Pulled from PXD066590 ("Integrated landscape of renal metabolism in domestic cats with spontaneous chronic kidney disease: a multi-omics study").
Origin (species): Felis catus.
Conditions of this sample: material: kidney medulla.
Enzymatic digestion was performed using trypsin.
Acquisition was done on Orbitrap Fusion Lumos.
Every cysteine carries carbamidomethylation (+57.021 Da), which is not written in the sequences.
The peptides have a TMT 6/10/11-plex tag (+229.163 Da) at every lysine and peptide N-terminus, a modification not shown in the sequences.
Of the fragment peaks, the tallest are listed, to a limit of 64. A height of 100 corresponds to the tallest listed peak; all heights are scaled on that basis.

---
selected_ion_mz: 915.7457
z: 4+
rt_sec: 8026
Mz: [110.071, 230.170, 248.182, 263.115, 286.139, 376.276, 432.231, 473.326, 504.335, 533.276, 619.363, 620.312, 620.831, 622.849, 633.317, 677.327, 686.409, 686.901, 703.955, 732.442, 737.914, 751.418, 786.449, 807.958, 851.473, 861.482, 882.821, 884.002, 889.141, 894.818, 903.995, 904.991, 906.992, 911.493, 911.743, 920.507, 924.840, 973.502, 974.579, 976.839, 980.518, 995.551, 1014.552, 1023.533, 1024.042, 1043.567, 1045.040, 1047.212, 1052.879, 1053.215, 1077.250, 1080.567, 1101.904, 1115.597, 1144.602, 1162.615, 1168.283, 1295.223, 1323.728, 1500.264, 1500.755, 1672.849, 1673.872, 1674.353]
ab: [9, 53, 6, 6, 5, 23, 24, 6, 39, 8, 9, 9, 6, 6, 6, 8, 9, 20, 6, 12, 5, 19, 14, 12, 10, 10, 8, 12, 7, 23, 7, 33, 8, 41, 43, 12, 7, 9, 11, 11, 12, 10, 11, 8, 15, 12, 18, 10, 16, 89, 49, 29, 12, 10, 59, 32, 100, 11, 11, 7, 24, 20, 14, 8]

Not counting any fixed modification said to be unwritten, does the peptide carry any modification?
None.

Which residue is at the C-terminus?
That is lysine (K).

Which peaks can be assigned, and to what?
- y1, 376.276
- y2, 504.335
- y3, 619.363
- y4, 732.442
- y5, 861.482
- y6, 974.579
- y9++, 686.409
- y11++, 786.449
- y15++, 1023.533
- y17++, 1144.602
- b2, 432.231
- b3, 533.276
- b4, 620.312
- b5, 677.327
- b9++, 686.901
- b10++, 751.418
- b11++, 807.958
- b14++, 980.518
- b15++, 1045.040
- b16++, 1080.567
- b22+++, 976.839
- b23+++, 1014.552
- b24+++, 1052.879
- b13-H2O++, 906.992
- precursor-NH3++++, 911.493
- intact tag, 230.170
- precursor-NH3++++ iso1, 911.743
- y15++ iso1, 1024.042

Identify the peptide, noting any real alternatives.
  SDTSGPQIKELTDEEAERLQLEIDQK: 0.99

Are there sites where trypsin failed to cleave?
Yes, 2: after K9 and R18.

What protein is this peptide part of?
Nuclear migration protein nudC (NUDC, A0ABI8A7A7), residues 97 to 122.